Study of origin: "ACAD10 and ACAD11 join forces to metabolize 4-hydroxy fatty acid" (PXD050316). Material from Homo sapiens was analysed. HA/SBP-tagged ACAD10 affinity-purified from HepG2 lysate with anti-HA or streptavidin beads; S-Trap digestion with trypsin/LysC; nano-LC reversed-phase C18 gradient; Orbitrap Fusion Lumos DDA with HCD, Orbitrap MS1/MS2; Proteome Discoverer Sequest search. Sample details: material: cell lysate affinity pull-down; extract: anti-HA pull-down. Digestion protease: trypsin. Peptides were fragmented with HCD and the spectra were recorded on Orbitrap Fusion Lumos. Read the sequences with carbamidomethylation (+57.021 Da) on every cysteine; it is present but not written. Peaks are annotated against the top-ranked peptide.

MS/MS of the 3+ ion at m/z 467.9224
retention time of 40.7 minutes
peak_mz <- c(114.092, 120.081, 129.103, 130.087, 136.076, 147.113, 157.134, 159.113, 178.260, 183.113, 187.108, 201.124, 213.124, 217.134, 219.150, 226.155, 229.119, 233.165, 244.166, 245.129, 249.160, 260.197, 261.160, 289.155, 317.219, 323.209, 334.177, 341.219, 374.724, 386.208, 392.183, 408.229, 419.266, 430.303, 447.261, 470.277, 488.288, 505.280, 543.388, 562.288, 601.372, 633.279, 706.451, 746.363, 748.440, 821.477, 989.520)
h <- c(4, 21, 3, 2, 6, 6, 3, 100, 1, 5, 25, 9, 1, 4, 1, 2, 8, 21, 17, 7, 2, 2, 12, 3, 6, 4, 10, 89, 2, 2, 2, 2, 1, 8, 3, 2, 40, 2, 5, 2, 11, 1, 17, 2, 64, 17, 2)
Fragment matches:
147.113 y1+
244.166 y2+
989.520 y8+
229.119 b2+
129.103 y1-H2O+
130.087 y1-NH3+
226.155 y2-H2O+
386.208 y6-NH3++
201.124 a2+
120.081 F immonium
Possible peptides:
#1 LDALSNFHFIPK - more likely than not
Neutral mass: 1400.745 Da